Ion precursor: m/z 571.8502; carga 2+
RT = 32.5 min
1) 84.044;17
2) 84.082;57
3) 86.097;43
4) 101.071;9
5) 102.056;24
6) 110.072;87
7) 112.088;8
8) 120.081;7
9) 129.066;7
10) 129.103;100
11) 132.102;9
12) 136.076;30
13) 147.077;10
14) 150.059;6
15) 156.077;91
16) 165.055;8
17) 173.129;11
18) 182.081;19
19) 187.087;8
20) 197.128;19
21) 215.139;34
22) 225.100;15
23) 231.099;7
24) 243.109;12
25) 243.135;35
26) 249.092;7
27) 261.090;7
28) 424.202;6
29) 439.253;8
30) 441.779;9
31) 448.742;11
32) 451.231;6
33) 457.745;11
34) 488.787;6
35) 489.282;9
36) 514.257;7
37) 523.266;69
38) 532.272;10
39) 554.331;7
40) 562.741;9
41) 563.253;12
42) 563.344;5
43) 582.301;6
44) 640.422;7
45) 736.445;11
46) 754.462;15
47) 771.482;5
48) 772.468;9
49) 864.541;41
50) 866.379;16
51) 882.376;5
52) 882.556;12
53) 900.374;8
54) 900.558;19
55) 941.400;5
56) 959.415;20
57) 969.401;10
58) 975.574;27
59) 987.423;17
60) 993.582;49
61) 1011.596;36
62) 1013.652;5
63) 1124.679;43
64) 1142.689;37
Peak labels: 132.102 (y1) | 772.468 (y6) | 900.558 (y7) | 1013.652 (y8) | 243.135 (b2) | 640.422 (b5) | 754.462 (b6) | 882.556 (b7) | 441.779 (b7++) | 1011.596 (b8) | 736.445 (b6-H2O) | 864.541 (b7-H2O) | 993.582 (b8-H2O) | 102.056 (a1) | 215.139 (a2) | 563.344 (p-NH3++) | 1142.689 (p) | 84.044 (immonium E-H2O) | 84.082 (immonium K-NH3) | 86.097 (immonium L/I) | 112.088 (immonium R-NH3)
Candidate: EIKRINKEL (confidence 99%)
Modified residues: none
Chemical formula: C50H91N15O15
Monoisotopic mass: 1141.6819 Da
Error: +3.4 ppm
Matched intensity: 38%
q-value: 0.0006

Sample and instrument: The sample was sourced from Homo sapiens. Recorded for this sample: extract: MHC class I immunoprecipitated peptides. Digestion enzyme: none used. Tandem mass spectra were obtained on orbitrap.